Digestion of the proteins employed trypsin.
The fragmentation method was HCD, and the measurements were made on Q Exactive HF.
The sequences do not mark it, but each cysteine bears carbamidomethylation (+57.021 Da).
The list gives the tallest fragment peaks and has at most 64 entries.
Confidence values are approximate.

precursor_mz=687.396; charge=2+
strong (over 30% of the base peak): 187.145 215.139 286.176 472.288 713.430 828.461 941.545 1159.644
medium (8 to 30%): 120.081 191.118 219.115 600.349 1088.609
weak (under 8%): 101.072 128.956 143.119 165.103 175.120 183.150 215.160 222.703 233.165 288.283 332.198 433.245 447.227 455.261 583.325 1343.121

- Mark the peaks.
  y1 +R	175.120
y4 +PLS	472.288
y5 +Q	600.349
y6 +I	713.430
y7 +D	828.461
y8 +L	941.545
y9 +F	1088.609
y10 +A	1159.644
b2 +TL	215.139
b3 +A	286.176
b4 +F	433.245
y4-NH3	455.261
y5-NH3	583.325
a2	187.145
int(AF-CO)	191.118
int(AF)	219.115
int(LAF)	332.198
int(AFLD)	447.227
immonium Q	101.072
immonium F	120.081

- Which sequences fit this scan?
  - TLAFLDIQPLSR - 99%

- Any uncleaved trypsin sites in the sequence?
  No missed cleavages.